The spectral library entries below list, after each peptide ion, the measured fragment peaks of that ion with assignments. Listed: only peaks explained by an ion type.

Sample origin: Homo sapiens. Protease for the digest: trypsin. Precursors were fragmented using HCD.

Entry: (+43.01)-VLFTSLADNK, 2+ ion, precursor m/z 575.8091
m/z 84.081; height 5; assignment imm K-NH3
m/z 86.097; height 100; assignment imm L/I
m/z 115.087; height 52; assignment a1
m/z 120.081; height 38; assignment imm F
m/z 129.102; height 32; assignment y1-H2O
m/z 130.087; height 3; assignment y1-NH3
m/z 143.081; height 76; assignment b1
m/z 147.112; height 7; assignment y1
m/z 173.128; height 4; assignment SL-CO internal
m/z 201.124; height 5; assignment SL internal
m/z 249.123; height 4; assignment FT internal
m/z 256.165; height 36; assignment b2
m/z 261.155; height 32; assignment y2
m/z 376.182; height 7; assignment y3
m/z 403.232; height 4; assignment b3
m/z 447.218; height 8; assignment y4
m/z 560.298; height 6; assignment y5
m/z 647.332; height 17; assignment y6
m/z 748.377; height 19; assignment y7
m/z 895.441; height 4; assignment y8
Probability: 99%

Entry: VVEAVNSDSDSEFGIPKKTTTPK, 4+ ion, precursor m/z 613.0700
m/z 102.055; height 31; assignment imm E
m/z 120.081; height 66; assignment imm F
m/z 129.103; height 100; assignment y1-H2O
m/z 147.113; height 18; assignment y1
m/z 171.149; height 82; assignment a2
m/z 173.092; height 12; assignment EA-CO internal
m/z 175.071; height 10; assignment SD-CO internal
m/z 186.124; height 10; assignment VN-CO internal
m/z 189.087; height 13; assignment SE-CO internal
m/z 199.144; height 56; assignment b2
m/z 201.087; height 17; assignment EA internal
m/z 201.124; height 20; assignment VE-CO internal
m/z 202.083; height 12; assignment NS internal
m/z 203.066; height 16; assignment SD internal
m/z 214.119; height 13; assignment VN internal
m/z 217.082; height 15; assignment SE internal
m/z 229.118; height 10; assignment VE internal
m/z 244.166; height 23; assignment y2
m/z 282.146; height 9; assignment VEA-H2O internal
m/z 300.156; height 13; assignment VEA internal
m/z 327.203; height 37; assignment y3-H2O
m/z 328.187; height 14; assignment b3
m/z 399.224; height 33; assignment b4
m/z 450.780; height 14; assignment y8^2
m/z 498.293; height 14; assignment b5
m/z 535.833; height 13; assignment y10^2
m/z 609.368; height 27; assignment y11^2
m/z 673.887; height 14; assignment y12^2
m/z 717.405; height 38; assignment y13^2
m/z 774.919; height 24; assignment y14^2
m/z 818.435; height 39; assignment y15^2
m/z 875.947; height 23; assignment y16^2
m/z 900.553; height 44; assignment y8
m/z 919.468; height 19; assignment y17^2
m/z 967.481; height 14; assignment y18-H2O^2
m/z 976.486; height 18; assignment y18^2
Probability: 99%

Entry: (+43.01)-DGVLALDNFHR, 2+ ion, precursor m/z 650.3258
m/z 110.071; height 18; assignment imm H
m/z 120.081; height 6; assignment imm F
m/z 129.102; height 32; assignment GV-CO internal
m/z 131.045; height 7; assignment a1
m/z 157.097; height 3; assignment GV internal
m/z 157.134; height 15; assignment LA-CO internal
m/z 158.092; height 4; assignment y1-NH3
m/z 159.040; height 18; assignment b1
m/z 175.119; height 53; assignment y1
m/z 185.128; height 10; assignment LA internal
m/z 198.051; height 3; assignment b2-H2O
m/z 201.123; height 7; assignment LD-CO internal
m/z 216.062; height 73; assignment b2
m/z 229.118; height 7; assignment LD internal
m/z 270.182; height 5; assignment GVL internal
m/z 285.134; height 3; assignment FH internal
m/z 287.135; height 34; assignment a3
m/z 295.152; height 18; assignment y2-NH3
m/z 297.119; height 7; assignment b3-H2O
m/z 312.178; height 13; assignment y2
m/z 315.130; height 100; assignment b3
m/z 343.163; height 4; assignment LDN internal
m/z 428.214; height 25; assignment b4
m/z 442.222; height 4; assignment y3-NH3
m/z 459.247; height 9; assignment y3
m/z 499.253; height 3; assignment b5
m/z 556.265; height 7; assignment y4-NH3
m/z 573.289; height 65; assignment y4
m/z 671.290; height 7; assignment y5-NH3
m/z 688.317; height 53; assignment y5
m/z 784.373; height 7; assignment y6-NH3
m/z 801.401; height 57; assignment y6
m/z 855.414; height 9; assignment y7-NH3
m/z 872.439; height 96; assignment y7
m/z 968.495; height 5; assignment y8-NH3
m/z 985.521; height 64; assignment y8
Probability: 99%

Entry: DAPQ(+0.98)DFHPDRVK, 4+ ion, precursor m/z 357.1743
m/z 147.113; height 4; assignment y1
m/z 159.076; height 68; assignment a2
m/z 187.071; height 15; assignment b2
m/z 257.140; height 5; assignment FH-CO internal
m/z 285.133; height 14; assignment FH internal
m/z 307.684; height 38; assignment y5^2
m/z 310.658; height 17; assignment y10^4
m/z 342.128; height 32; assignment PQ(+0.98)D internal
m/z 369.187; height 6; assignment PDR internal
m/z 376.213; height 19; assignment y6^2
m/z 400.161; height 5; assignment DFH internal
m/z 402.281; height 8; assignment y3
m/z 413.876; height 33; assignment y10^3
m/z 449.748; height 5; assignment y7^2
m/z 489.198; height 6; assignment PQ(+0.98)DF internal
m/z 507.261; height 5; assignment y8^2
m/z 517.308; height 19; assignment y4
m/z 562.776; height 16; assignment y9-H2O^2
m/z 571.784; height 16; assignment y9^2
m/z 596.356; height 6; assignment y5-H2O
m/z 597.340; height 6; assignment y5-NH3
m/z 614.361; height 100; assignment y5
Probability: 99%